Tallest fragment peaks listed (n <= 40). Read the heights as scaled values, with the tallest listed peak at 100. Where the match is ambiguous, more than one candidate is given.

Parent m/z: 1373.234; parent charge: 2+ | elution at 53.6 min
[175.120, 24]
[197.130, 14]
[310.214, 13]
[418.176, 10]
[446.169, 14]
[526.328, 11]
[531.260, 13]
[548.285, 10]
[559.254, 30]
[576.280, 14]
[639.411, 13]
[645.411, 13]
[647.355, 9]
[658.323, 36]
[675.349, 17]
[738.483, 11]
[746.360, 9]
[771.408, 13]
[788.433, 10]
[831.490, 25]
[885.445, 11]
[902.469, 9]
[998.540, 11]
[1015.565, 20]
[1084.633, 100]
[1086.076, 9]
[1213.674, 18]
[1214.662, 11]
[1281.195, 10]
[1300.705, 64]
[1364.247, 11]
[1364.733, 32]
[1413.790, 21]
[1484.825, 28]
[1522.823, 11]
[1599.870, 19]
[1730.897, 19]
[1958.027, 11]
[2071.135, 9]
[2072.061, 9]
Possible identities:
- ANGGYLVLNLMDAISEPGVWQTLKR 0.99
Modifications: none
Molecular formula: C123H197N33O36S
Taxon: Nitratidesulfovibrio vulgaris
Residues the ladder does not order: A1-L6, P17-V19, Q21-K24
Ions assigned:
- 175.120: y1
- 645.411: y5
- 831.490: y6
- 1084.633: y9
- 1213.674: y10
- 1300.705: y11
- 1413.790: y12
- 1484.825: y13
- 1599.870: y14
- 1730.897: y15
- 1958.027: y17
- 576.280: b6
- 675.349: b7
- 788.433: b8
- 902.469: b9
- 1015.565: b10
- 1214.662: y21-H2O^2+
- 446.169: b5-NH3
- 559.254: b6-NH3
- 658.323: b7-NH3
- 771.408: b8-NH3
- 885.445: b9-NH3
- 998.540: b10-NH3
- 548.285: a6
- 647.355: a7

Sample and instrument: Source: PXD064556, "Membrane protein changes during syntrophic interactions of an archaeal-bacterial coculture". Species in the dataset: Nitratidesulfovibrio vulgaris str. Hildenborough and Methanococcus maripaludis S2. The sample: material: whole cells; medium: CCMA medium, anaerobic, 37 °C; time: stationary phase. The proteins underwent trypsin digestion. The instrument in this experiment was Orbitrap Exploris 480; ions were fragmented by HCD.